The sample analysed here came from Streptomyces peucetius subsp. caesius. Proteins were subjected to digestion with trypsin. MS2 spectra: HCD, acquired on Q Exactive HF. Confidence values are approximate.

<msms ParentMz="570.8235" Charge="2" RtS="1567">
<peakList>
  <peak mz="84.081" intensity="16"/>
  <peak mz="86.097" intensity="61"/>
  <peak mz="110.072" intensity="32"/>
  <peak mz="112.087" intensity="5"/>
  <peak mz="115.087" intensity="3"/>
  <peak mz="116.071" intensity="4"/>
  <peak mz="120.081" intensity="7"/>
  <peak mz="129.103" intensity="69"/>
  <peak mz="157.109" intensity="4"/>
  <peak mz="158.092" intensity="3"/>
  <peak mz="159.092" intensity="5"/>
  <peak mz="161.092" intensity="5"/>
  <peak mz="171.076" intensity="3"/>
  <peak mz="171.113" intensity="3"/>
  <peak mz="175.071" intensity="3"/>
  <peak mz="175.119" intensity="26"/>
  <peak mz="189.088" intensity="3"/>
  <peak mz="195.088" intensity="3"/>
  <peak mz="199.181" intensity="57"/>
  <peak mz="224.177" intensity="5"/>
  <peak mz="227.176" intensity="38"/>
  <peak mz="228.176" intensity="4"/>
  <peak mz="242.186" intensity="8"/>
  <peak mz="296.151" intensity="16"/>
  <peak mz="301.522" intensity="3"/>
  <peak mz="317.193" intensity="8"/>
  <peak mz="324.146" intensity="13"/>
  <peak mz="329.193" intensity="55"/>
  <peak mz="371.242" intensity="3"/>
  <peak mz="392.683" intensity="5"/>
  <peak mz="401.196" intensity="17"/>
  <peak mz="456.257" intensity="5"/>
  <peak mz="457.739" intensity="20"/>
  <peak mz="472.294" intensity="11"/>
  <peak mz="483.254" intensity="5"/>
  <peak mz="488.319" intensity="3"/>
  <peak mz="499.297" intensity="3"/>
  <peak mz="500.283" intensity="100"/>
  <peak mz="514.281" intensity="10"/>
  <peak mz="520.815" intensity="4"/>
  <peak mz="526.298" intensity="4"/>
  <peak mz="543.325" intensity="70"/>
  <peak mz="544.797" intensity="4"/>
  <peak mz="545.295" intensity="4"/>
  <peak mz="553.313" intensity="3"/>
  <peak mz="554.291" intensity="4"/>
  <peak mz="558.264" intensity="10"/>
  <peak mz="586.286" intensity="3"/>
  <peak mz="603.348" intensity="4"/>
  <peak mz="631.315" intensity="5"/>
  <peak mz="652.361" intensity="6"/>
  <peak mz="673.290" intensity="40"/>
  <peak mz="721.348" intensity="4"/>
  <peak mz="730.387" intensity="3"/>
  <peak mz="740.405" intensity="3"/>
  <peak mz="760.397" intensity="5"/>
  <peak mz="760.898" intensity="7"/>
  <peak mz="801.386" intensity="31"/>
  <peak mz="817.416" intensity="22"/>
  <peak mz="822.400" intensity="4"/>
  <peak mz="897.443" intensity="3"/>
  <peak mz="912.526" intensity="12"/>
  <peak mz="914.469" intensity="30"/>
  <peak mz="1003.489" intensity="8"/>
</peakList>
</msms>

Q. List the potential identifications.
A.
1. LLLKDNDGPR [0.99]

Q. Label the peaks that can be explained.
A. {"175.12": "y1", "329.19": "y3", "558.26": "y5", "673.29": "y6", "801.39": "y7", "401.20": "y7(2+)", "914.47": "y8", "457.74": "y8(2+)", "514.28": "y9(2+)", "227.18": "b2", "157.11": "y1-18", "158.09": "y1-17", "392.68": "y7-17(2+)", "897.44": "y8-17", "199.18": "a2", "242.19": "internal LK", "84.08": "Imm-K-17", "86.10": "Imm-L/I", "112.09": "Imm-R-17"}

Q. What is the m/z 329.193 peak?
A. At m/z 329.193 the ion is y3, which denotes the last 3 residues (GPR), charge 1+.

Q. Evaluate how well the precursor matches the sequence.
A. Since the calculated m/z is 570.8222, the error works out to +2.3 ppm.